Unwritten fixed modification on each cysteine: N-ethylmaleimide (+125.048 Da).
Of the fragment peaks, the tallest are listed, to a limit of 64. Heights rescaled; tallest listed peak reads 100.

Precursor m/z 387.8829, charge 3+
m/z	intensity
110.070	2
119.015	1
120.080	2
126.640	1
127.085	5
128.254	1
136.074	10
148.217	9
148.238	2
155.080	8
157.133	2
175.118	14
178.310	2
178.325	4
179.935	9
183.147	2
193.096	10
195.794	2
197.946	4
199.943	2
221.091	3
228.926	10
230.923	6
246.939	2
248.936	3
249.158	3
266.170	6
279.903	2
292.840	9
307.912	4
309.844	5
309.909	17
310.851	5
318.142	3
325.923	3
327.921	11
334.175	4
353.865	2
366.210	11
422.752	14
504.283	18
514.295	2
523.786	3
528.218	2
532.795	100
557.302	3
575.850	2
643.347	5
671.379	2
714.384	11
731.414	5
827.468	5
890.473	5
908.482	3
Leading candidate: PGYLAESLRR - firm
Monoisotopic mass: 1160.6302 Da
Precursor mass error: -2.9 ppm
Matched intensity: 61%
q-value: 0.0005
Source protein: Proteophosphoglycan ppg4 (FGENESH: predicted gene_12.35, A0A0K3CK00)
Cleavage: one end was not made by the enzyme
Residues the ladder does not order: A5-E6, S7-R9
Peaks accounted for: 127.085 a2; 136.074 imm(Y); 155.080 b2; 175.118 y1; 193.096 internal GY-CO; 221.091 internal GY; 266.170 y4^2+; 318.142 b3; 334.175 internal GYL; 366.210 y6^2+; 422.752 y7^2+; 504.283 y8^2+; 523.786 y9-H2O^2+; 532.795 y9^2+; 643.347 y5-NH3; 714.384 y6-NH3; 731.414 y6; 827.468 y7-NH3

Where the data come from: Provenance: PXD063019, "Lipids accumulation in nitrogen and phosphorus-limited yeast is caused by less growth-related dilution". The study's record names Yarrowia lipolytica and Rhodotorula toruloides. The sample: strain: IFO0880; material: cells; method: label-free data-dependent acquisition, Orbitrap Fusion Lumos. Protein digestion was performed with trypsin. Precursors were fragmented using HCD.